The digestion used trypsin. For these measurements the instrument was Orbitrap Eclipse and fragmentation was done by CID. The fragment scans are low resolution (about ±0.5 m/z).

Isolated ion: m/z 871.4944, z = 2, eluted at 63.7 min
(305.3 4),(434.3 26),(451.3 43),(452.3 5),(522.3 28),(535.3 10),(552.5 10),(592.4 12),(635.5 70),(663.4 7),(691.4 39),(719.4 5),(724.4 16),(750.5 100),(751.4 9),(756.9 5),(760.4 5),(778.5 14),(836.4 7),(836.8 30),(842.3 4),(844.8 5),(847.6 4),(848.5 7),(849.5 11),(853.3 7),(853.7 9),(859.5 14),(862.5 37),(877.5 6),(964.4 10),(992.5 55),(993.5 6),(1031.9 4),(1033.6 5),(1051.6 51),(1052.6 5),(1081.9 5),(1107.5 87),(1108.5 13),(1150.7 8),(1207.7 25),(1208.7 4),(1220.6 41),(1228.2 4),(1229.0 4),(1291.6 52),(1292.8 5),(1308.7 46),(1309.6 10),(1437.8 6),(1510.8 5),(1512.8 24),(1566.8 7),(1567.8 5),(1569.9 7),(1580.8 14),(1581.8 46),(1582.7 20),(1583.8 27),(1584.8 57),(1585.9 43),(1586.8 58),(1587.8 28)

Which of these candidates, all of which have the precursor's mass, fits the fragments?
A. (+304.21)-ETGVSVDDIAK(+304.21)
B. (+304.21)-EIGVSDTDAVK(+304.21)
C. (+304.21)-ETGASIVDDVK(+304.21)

(+304.21)-ETGVSVDDIAK(+304.21), labeled A. The matched b and y ions number 19 for A, 4 for B and 11 for C.

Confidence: near certain
What each peak is: y4 at 750.5 | b8 at 1107.5 | y3 at 635.5 | b7 at 992.5 | b10 at 1291.6 | y7 at 1051.6 | y10 at 1308.7 | y1 at 451.3 | b9 at 1220.6 | b4 at 691.4 | parent-H2O(2+) at 862.5 | y2 at 522.3 | b1 at 434.3 | y9 at 1207.7 | b6-H2O at 859.5 | b5 at 778.5 | b8 M+1 at 1108.5 | b3 at 592.4 | a6 at 849.5 | b2 at 535.3 | y10 M+1 at 1309.6 | y6 or a7 at 964.4 | y4 M+1 at 751.4 | y8 at 1150.7 | a4 at 663.4 | y5-NH3 at 848.5 | b6 at 877.5 | b7 M+1 at 993.5 | b10 M+1 at 1292.8 | b5-H2O at 760.4 | y7 M+1 at 1052.6 | y1 M+1 at 452.3 | y7-H2O at 1033.6 | y9 M+1 at 1208.7